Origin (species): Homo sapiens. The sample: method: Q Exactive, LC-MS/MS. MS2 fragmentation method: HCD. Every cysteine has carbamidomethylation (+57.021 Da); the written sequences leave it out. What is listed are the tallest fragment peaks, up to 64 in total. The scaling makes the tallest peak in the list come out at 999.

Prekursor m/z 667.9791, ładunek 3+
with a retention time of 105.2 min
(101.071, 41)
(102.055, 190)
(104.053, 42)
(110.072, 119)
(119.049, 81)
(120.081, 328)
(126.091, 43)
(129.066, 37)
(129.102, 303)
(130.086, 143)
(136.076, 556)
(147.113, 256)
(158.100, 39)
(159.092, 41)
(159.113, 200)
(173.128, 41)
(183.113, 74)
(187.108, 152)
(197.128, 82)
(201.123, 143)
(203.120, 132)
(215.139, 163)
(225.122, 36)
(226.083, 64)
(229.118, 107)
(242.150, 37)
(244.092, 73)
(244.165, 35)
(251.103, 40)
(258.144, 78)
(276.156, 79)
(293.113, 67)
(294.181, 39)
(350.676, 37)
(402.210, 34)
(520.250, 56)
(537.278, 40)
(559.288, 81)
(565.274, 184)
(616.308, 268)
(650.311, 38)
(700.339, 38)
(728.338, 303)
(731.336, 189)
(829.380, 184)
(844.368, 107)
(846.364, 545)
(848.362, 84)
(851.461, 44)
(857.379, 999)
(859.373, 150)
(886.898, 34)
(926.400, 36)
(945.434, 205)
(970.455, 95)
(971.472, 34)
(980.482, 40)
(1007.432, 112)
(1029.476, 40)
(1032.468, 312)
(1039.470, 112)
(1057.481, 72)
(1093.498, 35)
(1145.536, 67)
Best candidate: SRASYYEISVDDGPWEK (prob. 0.99)
Modifications: none | Elemental formula: C89H128N22O31 | Calculated monoisotopic mass: 2000.9116 Da | Intensity explained: 71% | Cleavages seen: 12 of 16 | Protein match: NAD kinase 2, mitochondrial (NADK2, Q4G0N4) | Location: 286-302 | Taxon: Homo sapiens | Observed mass: 2000.915 Da | Order not shown by the fragments: S1-S4, P14-W15
Fragment matches:
(101.071, 41) <?>
(102.055, 190) <imm. E>
(104.053, 42) <?>
(110.072, 119) <?>
(119.049, 81) <?>
(120.081, 328) <?>
(126.091, 43) <?>
(129.066, 37) <?>
(129.102, 303) <y1-H2O+>
(130.086, 143) <y1-NH3+>
(136.076, 556) <imm. Y>
(147.113, 256) <y1+>
(158.100, 39) <?>
(159.092, 41) <imm. W>
(159.113, 200) <int. SV-CO>
(173.128, 41) <int. IS-CO>
(183.113, 74) <int. IS-H2O>
(187.108, 152) <int. SV>
(197.128, 82) <?>
(201.123, 143) <int. IS>
(203.120, 132) <?>
(215.139, 163) <?>
(225.122, 36) <?>
(226.083, 64) <?>
(229.118, 107) <?>
(242.150, 37) <?>
(244.092, 73) <?>
(244.165, 35) <?>
(251.103, 40) <int. SY>
(258.144, 78) <y2-H2O+>
(276.156, 79) <y2+>
(293.113, 67) <int. YE>
(294.181, 39) <?>
(350.676, 37) <?>
(402.210, 34) <b4+>
(520.250, 56) <b9-H2O++>
(537.278, 40) <a5+>
(559.288, 81) <y4+>
(565.274, 184) <b5+>
(616.308, 268) <y5+>
(650.311, 38) <?>
(700.339, 38) <a6+>
(728.338, 303) <b6+>
(731.336, 189) <y6+>
(829.380, 184) <a7+>
(844.368, 107) <?>
(846.364, 545) <y7+>
(848.362, 84) <?>
(851.461, 44) <?>
(857.379, 999) <b7+>
(859.373, 150) <?>
(886.898, 34) <?>
(926.400, 36) <?>
(945.434, 205) <y8+>
(970.455, 95) <b8+>
(971.472, 34) <?>
(980.482, 40) <?>
(1007.432, 112) <?>
(1029.476, 40) <?>
(1032.468, 312) <y9+>
(1039.470, 112) <?>
(1057.481, 72) <?>
(1093.498, 35) <?>
(1145.536, 67) <y10+>